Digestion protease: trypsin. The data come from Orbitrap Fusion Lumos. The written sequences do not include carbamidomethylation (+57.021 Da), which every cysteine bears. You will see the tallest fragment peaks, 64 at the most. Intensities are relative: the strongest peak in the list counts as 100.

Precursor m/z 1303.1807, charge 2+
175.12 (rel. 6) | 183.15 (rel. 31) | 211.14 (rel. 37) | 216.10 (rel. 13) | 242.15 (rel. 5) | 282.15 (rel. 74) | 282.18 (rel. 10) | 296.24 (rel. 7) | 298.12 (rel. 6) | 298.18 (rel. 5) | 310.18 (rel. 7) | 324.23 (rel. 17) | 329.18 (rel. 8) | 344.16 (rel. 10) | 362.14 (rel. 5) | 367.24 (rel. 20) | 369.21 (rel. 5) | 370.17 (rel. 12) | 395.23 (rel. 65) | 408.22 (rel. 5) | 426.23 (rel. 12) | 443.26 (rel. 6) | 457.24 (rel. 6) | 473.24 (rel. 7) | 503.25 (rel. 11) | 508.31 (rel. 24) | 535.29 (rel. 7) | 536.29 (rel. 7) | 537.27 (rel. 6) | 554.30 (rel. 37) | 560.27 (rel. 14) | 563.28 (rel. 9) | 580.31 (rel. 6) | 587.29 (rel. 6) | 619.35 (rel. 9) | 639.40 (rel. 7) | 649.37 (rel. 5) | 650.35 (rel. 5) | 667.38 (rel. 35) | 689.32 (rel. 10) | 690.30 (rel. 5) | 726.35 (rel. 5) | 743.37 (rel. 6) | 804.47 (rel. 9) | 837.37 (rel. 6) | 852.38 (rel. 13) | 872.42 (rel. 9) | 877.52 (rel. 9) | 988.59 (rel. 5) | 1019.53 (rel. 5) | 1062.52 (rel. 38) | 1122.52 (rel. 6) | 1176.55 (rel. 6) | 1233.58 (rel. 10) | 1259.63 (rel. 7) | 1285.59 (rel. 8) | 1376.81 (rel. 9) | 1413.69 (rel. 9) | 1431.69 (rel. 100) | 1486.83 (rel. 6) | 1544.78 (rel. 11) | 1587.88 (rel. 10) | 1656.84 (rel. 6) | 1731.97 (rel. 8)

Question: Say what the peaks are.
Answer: y2 at 310.18, y3 at 473.24, y4 at 560.27, y5 at 689.32, y6 at 852.38, y8 at 1062.52, y9 at 1176.55, y10 at 1233.58, y12 at 1431.69, y13 at 1544.78, b3 at 282.15, b4 at 395.23, b5 at 508.31, y12-H2O at 1413.69, a4 at 367.24, internal-PL-CO at 183.15, internal-PL at 211.14, internal-SQ at 216.10, internal-QI at 242.15, internal-APL at 282.18, internal-PLS at 298.18, internal-PLL at 324.23, internal-LSQ at 329.18, internal-SQQ at 344.16, internal-IPTG at 369.21, internal-PTGN at 370.17, internal-PLSQ at 426.23, internal-LSQQ at 457.24, internal-PLYE at 503.25, internal-PLSQQ at 554.30, internal-PLSQQI at 667.38

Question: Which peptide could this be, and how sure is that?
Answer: (ac)-AAPLLPLSQQIPTGNPLYESYYK
Estimated confidence: 99%
Competing matches: n/a

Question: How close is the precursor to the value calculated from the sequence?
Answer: Error in ppm: -0.3 (calculated m/z 1303.1811).